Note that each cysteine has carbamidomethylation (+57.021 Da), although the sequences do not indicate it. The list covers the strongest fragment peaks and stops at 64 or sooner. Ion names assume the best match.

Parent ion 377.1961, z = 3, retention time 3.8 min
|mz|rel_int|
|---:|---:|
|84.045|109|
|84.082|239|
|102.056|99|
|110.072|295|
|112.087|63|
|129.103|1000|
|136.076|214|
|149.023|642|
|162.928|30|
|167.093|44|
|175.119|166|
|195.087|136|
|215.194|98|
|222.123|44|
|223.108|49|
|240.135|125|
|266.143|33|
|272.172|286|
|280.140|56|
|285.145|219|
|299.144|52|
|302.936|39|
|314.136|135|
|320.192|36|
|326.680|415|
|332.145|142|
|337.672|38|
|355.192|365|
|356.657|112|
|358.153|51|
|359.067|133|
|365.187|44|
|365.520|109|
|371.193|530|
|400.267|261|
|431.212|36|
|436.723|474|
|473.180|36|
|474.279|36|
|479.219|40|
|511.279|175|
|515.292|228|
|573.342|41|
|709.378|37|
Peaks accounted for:
m/z 175.12: y1
m/z 272.17: y2
m/z 400.27: y3
m/z 515.29: y4
m/z 326.68: y5²⁺
m/z 709.38: y6
m/z 355.19: y6²⁺
m/z 436.72: y7²⁺
m/z 240.14: b2-H2O
m/z 299.14: b5-H2O²⁺
m/z 356.66: b6-H2O²⁺
m/z 102.06: a1
m/z 371.19: parent-H2O³⁺
m/z 167.09: int. GH-CO
m/z 195.09: int. GH
m/z 358.15: int. YGH
m/z 473.18: int. YGHD
m/z 84.05: imm. E-H2O
m/z 84.08: imm. K-NH3
m/z 110.07: imm. H
m/z 112.09: imm. R-NH3
m/z 136.08: imm. Y
Sequences that fit:
- EKYGHDKPR [0.99]
Modifications: none
Molecular formula: C49H76N16O15
Explained intensity: 58%
Backbone bonds with an ion: 7 of 8
Order not shown by the fragments: E1-K2

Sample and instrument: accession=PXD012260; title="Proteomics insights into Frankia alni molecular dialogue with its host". Species of origin: Frankia alni ACN14a. The digesting enzyme was trypsin. The instrument used was Q Exactive.